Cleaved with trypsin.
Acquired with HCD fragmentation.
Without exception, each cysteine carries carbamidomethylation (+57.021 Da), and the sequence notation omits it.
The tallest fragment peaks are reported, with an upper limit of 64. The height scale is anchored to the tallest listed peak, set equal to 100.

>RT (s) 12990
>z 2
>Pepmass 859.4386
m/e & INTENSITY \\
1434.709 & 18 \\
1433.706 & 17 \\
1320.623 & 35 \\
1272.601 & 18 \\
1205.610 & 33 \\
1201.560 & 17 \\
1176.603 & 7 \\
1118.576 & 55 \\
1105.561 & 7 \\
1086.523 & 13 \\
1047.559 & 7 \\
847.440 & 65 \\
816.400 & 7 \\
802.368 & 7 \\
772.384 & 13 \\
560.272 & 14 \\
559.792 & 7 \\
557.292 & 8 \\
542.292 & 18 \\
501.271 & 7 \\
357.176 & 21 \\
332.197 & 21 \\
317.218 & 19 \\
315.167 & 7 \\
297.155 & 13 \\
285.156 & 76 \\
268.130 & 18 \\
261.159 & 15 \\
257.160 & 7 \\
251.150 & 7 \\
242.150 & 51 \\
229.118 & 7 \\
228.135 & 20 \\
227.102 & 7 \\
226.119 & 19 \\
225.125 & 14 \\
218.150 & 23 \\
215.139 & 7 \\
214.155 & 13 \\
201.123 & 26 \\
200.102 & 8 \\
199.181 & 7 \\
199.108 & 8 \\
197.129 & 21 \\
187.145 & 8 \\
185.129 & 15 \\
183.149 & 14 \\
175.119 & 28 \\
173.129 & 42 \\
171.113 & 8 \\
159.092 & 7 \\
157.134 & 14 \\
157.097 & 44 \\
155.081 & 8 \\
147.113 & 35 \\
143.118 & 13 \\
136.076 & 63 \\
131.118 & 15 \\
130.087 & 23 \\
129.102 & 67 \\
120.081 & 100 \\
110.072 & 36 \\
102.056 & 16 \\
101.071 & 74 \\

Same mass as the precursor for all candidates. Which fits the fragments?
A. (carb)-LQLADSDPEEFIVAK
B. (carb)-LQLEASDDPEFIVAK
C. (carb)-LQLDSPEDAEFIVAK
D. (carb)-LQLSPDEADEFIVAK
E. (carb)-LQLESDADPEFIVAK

Answer: C

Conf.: very strong, 99%
Peak annotations: 147.113 is y1+, 218.150 is y2+, 317.218 is y3+, 1118.576 is y10+, 559.792 is y10++, 1205.610 is y11+, 1320.623 is y12+, 1433.706 is y13+, 157.097 is b1+, 285.156 is b2+, 130.087 is y1-NH3+, 201.123 is y2-NH3+, 772.384 is y14-H2O++, 268.130 is b2-NH3+, 129.102 is a1+, 257.160 is a2+, 143.118 is internal VA-CO, 171.113 is internal VA, 199.108 is internal PE-CO, 214.155 is internal QL-CO, 227.102 is internal PE, 229.118 is internal LD, 242.150 is internal QL, 261.159 is internal FI, 357.176 is internal QLD, 101.071 is Q immonium, 102.056 is E immonium, 120.081 is F immonium, 1434.709 is y13+ iso1